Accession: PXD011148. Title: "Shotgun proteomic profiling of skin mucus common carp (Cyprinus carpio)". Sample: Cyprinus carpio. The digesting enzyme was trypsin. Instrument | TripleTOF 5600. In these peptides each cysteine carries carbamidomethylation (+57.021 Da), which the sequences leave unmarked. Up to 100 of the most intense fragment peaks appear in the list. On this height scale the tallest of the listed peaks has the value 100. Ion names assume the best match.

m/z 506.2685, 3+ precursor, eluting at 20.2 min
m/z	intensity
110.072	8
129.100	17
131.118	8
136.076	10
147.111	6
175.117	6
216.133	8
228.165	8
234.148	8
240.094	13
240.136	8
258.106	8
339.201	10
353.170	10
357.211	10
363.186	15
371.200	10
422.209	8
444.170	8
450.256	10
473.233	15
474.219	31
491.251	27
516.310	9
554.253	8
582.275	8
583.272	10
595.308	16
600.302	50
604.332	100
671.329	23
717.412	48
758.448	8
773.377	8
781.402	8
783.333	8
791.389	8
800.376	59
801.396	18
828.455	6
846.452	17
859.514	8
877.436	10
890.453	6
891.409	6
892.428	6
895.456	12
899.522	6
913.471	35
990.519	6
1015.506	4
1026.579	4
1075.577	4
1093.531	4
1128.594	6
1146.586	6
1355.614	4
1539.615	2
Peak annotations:
129.100,y1-H2O
147.111,y1
216.133,y2-H2O
234.148,y2
258.106,int EQ
339.201,b3-H2O
357.211,b3
363.186,y3
444.170,int EQDA
473.233,y4-H2O
474.219,y4-NH3
491.251,y4
583.272,b5-NH3
600.302,b5
604.332,y5
671.329,b6
717.412,y6
800.376,b7
828.455,y7-H2O
846.452,y7
895.456,b8-H2O
913.471,b8
1015.506,y9-NH3
Hits:
* KVEQDAELLQESK [0.99]
Elemental formula: C64H109N17O25 | Precursor mass error: +3.7 ppm | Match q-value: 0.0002 | Measured neutral mass: 1515.784 Da